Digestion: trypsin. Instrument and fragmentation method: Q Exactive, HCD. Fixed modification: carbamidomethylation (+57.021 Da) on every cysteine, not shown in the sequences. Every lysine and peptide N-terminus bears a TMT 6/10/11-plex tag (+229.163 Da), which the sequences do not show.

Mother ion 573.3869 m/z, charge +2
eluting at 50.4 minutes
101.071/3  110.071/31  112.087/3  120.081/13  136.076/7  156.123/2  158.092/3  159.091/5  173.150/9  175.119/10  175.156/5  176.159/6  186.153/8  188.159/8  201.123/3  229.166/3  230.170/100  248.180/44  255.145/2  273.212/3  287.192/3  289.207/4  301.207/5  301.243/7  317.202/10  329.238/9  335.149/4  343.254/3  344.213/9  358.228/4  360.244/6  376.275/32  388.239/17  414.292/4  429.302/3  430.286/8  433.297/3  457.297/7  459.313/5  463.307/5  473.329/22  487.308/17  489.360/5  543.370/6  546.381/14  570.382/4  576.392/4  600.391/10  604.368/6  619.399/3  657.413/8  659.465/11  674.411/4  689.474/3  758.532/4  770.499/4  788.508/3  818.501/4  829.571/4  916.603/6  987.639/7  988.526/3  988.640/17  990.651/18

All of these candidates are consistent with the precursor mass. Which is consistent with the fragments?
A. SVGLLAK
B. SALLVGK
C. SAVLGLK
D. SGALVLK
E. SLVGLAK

Answer: C (SAVLGLK). b and y ions with a match: 4 for A, 7 for B, 12 for C, 6 for D and 5 for E.

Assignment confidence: 0.95
Assigned peaks:
376.275  y1
489.360  y2
546.381  y3
659.465  y4
758.532  y5
829.571  y6
317.202  b1
388.239  b2
487.308  b3
600.391  b4
657.413  b5
770.499  b6
289.207  a1
360.244  a2
459.313  a3
230.170  cleaved tag